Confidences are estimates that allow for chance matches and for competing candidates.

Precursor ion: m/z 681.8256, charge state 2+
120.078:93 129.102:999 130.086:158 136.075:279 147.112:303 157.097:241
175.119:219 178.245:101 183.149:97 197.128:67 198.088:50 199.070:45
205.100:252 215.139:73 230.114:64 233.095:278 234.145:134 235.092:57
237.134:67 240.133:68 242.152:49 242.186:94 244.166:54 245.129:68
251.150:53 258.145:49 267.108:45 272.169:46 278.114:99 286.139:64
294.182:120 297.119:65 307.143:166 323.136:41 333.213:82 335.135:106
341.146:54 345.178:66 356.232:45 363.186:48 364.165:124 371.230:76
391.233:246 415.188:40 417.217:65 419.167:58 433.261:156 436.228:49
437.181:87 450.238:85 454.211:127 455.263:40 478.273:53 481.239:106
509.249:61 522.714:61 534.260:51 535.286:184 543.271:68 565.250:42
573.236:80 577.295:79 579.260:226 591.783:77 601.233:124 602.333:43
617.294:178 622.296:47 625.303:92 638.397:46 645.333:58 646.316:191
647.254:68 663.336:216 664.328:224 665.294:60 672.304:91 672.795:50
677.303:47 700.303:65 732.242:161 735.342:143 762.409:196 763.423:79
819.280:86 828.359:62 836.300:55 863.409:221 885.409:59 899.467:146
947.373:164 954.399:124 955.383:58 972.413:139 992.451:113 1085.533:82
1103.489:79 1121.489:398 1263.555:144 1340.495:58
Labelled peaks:
immonium F	120.078
y(1)-18	129.102
y(1)-17	130.086
immonium Y	136.075
y(1)	147.112
b(2)	278.114
y(2)	294.182
a(3)	307.143
b(3)	335.135
y(3)	391.233
y(8)^2	450.238
y(10)-18^2	534.260
y(5)	535.286
y(10)^2	543.271
a(5)	573.236
y(11)-17^2	591.783
b(5)	601.233
y(6)-18	645.333
y(6)-17	646.316
y(6)	663.336
a(6)	672.304
b(6)	700.303
y(7)	762.409
b(7)	828.359
y(8)	899.467
b(9)-18	954.399
b(9)-17	955.383
b(9)	972.413
y(10)	1085.533
Sequences that fit:
1. YNGEHVQGSPFK | 0.99
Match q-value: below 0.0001
Residues the ladder does not order: Y1-N2, G8-S9
Probably co-isolated: LKEEGAGVTDESK (2+), giving y(2) 234.145, b(2) 242.186, y(3) 363.186, b(3) 371.230, y(5) 579.260, y(9) 863.409, y(10) 992.451, y(11) 1121.489

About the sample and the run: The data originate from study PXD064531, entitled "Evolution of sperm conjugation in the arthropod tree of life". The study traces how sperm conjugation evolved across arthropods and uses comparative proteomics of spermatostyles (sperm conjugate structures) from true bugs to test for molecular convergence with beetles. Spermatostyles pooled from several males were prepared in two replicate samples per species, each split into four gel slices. Sample details: organism: Cuerna striata; material: spermatostyles (pooled from several males); extract: SDS-PAGE gel slice, in-gel tryptic digest; fraction: gel slice 2. Digestion was done with trypsin. Tandem mass spectra were obtained on Orbitrap Fusion Lumos.